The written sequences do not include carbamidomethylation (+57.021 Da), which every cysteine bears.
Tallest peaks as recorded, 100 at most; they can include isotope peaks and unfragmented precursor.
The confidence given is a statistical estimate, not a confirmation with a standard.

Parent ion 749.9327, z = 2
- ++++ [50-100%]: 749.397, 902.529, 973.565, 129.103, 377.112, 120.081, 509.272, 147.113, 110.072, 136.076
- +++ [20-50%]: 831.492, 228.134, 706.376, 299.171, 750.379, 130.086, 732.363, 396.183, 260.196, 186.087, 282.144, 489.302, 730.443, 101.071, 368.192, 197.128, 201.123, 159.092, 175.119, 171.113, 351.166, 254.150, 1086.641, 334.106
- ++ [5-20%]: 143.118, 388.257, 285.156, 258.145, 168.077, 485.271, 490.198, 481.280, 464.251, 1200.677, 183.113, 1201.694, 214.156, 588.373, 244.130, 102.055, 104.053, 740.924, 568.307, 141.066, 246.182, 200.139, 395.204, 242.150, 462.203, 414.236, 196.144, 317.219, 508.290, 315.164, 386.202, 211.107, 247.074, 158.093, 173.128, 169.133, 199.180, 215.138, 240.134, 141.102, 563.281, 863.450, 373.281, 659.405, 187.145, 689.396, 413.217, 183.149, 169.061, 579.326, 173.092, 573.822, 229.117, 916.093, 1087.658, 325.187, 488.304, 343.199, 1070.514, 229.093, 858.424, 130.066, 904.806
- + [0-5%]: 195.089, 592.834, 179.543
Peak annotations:
ion	m/z
y1 +K	147.113
y2 +V	246.182
y3 +A	317.219
y4 +A	388.257
y5 +T	489.302
y6 +V	588.373
y7 +A	659.405
y8 +A	730.443
y9 +T	831.492
y10 +A	902.529
y11 +A	973.565
y12 +L	1086.641
y13 +N	1200.677
b2 +QG	186.087
b3 +L	299.171
b4 +N	413.217
y1-18	129.103
y1-17	130.086
b2-18	168.077
b2-17	169.061
b3-17	282.144
b4-18	395.204
b4-17	396.183
b5-18	508.290
b5-17	509.272
b6-18	579.326
a1	101.071
a2	158.093
p-18^2	740.924
internal GL-28	143.118
internal GL	171.113
internal AT	173.092
internal VT-28	173.128
internal VT-18	183.113
internal LN-28	200.139
internal VT	201.123
internal LN	228.134
internal AAV	242.150
internal AAT	244.130
internal GLN	285.156
internal AATA	315.164
internal TAAV	343.199
Ranking:
1) QGLNLAATAAVTAAVK: 99%
Mods: none
Mass error: -0.4 ppm
Intensity explained: 51%
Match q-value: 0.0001
Order not fixed by the main ion series: Q1-G2

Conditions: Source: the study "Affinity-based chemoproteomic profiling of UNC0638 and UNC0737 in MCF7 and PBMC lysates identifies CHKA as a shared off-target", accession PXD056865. organism=Homo sapiens. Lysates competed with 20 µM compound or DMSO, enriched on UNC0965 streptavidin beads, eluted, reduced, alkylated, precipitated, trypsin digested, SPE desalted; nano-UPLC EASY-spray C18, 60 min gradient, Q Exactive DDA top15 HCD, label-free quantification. Sample details: strain: MCF7; material: whole cell lysate; extract: affinity pull-down on immobilised UNC0965 (biotinylated UNC0638). Enzyme: trypsin. Acquired on Q Exactive. Fragment m/z values are singly charged equivalents where a charge could be assigned, and as recorded otherwise.